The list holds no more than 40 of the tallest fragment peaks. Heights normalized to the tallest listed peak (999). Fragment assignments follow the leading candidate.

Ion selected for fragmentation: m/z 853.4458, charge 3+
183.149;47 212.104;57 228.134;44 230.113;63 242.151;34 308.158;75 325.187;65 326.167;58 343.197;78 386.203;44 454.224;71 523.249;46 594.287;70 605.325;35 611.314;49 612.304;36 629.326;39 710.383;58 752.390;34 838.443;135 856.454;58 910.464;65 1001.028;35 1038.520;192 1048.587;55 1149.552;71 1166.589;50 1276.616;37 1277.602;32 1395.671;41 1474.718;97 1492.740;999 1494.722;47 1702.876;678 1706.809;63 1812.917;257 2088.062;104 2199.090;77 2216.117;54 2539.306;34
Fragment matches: 605.325 -> y5, 752.390 -> y6, 910.464 -> y8, 1038.520 -> y10, 1166.589 -> y11, 1395.671 -> y13, 1492.740 -> y14, 1702.876 -> y16, 1001.028 -> y19++, 2088.062 -> y20, 2216.117 -> y21, 230.113 -> b2, 343.197 -> b3, 629.326 -> b6, 856.454 -> b8, 1149.552 -> y11-NH3, 1276.616 -> y12-H2O, 1277.602 -> y12-NH3, 1474.718 -> y14-H2O, 1812.917 -> y17-H2O, 2199.090 -> y21-NH3, 212.104 -> b2-H2O, 325.187 -> b3-H2O, 326.167 -> b3-NH3, 454.224 -> b4-NH3, 611.314 -> b6-H2O, 612.304 -> b6-NH3, 710.383 -> b7-H2O, 838.443 -> b8-H2O, 1048.587 -> b10-H2O, 228.134 -> internal-VQ, 242.151 -> internal-IQ, 386.203 -> internal-QSAV
First choice: QTIQSAVQPLPTQQGAGTFSENKK
How sure: high
PTMs: none
Molecular formula: C110H180N32O38
Share of listed intensity explained: 91%
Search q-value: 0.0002
Source protein: Linoleate diol synthase (SMACR_09193, A0A8S9A3N1)
Residues: 68-91
Organism: Sordaria macrospora
Measured neutral mass: 2557.316 Da

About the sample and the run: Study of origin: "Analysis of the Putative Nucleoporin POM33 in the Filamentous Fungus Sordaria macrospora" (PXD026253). The sample derives from Sordaria macrospora. Sample details: material: mycelium; medium: biomalt maize medium (BMM), liquid; time: 3 days growth; extract: anti-TagRFP-T pulldown, in-gel tryptic digest. The protease here was trypsin. The instrument in this experiment was Q Exactive HF. Fragment m/z values are singly charged equivalents where a charge could be assigned, and as recorded otherwise.